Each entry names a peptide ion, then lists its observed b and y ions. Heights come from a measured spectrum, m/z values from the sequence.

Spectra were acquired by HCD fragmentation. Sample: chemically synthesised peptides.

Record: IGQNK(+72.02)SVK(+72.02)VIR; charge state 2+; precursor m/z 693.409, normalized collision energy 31
171.113 14% (b2)
175.119 55% (y1)
288.203 34% (y2)
299.171 18% (b3)
387.271 30% (y3)
400.219 1% (b7++)
413.214 13% (b4)
487.306 6% (y7++)
544.327 9% (y8++)
549.811 1% (b9++)
587.388 46% (y4)
608.356 3% (y9++)
613.330 11% (b5)
636.867 6% (y10++)
686.456 32% (y5)
700.362 2% (b6)
773.488 100% (y6)
799.431 1% (b7)
973.604 40% (y7)
1087.647 52% (y8)
1098.615 2% (b9)
1211.699 1% (b10)
1215.706 3% (y9)
1272.727 15% (y10)

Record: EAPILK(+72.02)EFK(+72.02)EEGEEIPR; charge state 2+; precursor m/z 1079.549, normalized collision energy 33
175.119 28% (y1)
201.087 12% (b2)
272.172 76% (y2)
298.140 33% (b3)
385.256 21% (y3)
411.224 8% (b4)
514.298 19% (y4)
524.308 11% (b5)
643.341 9% (y5)
700.362 38% (y6)
724.424 10% (b6)
829.405 31% (y7)
958.448 67% (y8)
979.509 9% (y15++)
1158.564 71% (y9)
1305.632 100% (y10)
1434.675 98% (y11)
1634.791 84% (y12)
1747.875 40% (y13)

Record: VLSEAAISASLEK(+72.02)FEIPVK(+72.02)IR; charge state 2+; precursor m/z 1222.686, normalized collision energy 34
175.119 44% (y1)
213.160 17% (b2)
288.203 15% (y2)
300.192 100% (b3)
571.309 15% (b6)
684.440 81% (y5)
797.524 24% (y6)
926.567 18% (y7)
929.494 20% (b10)
929.496 20% (b17++)
1073.635 22% (y8)
1273.751 14% (y9)
1515.878 77% (y11)
1602.910 85% (y12)
1673.947 15% (y13)
1760.979 26% (y14)

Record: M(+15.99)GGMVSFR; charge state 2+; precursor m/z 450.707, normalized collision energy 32
175.119 100% (y1)
205.064 20% (b2)
262.086 17% (b3)
322.187 25% (y2)
348.679 3% (y6++)
393.126 4% (b4)
409.219 37% (y3)
492.194 1% (b5)
508.288 43% (y4)
639.328 13% (y5)
696.350 16% (y6)
753.371 45% (y7)

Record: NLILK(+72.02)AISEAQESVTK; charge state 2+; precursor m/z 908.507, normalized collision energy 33
147.113 22% (y1)
228.134 73% (b2)
248.160 15% (y2)
341.218 100% (b3)
347.229 5% (y3)
434.261 21% (y4)
454.302 12% (b4)
563.304 16% (y5)
654.419 7% (b5)
691.362 14% (y6)
725.456 12% (b6)
762.399 20% (y7)
838.540 3% (b7)
891.442 18% (y8)
978.474 61% (y9)
1091.558 49% (y10)
1162.595 73% (y11)
1362.711 41% (y12)
1475.795 35% (y13)
1588.879 5% (y14)

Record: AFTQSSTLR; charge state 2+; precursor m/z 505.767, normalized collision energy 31
175.119 67% (y1)
219.113 57% (b2)
238.645 1% (y4++)
282.161 1% (y5++)
288.203 4% (y2)
320.160 13% (b3)
346.190 4% (y6++)
389.251 7% (y3)
396.714 4% (y7++)
448.219 1% (b4)
476.283 29% (y4)
535.251 3% (b5)
563.315 100% (y5)
691.373 49% (y6)
792.421 96% (y7)
836.415 1% (b8)
939.489 2% (y8)

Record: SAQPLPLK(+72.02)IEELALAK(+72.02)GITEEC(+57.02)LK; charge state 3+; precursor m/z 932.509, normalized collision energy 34
147.113 60% (y1)
159.076 73% (b2)
260.197 36% (y2)
287.135 100% (b3)
384.188 47% (b4)
454.266 27% (b8++)
497.272 94% (b5)
907.525 52% (b8)
949.466 90% (y8)
1020.609 33% (b9)
1150.127 19% (y19++)
1278.694 46% (b11)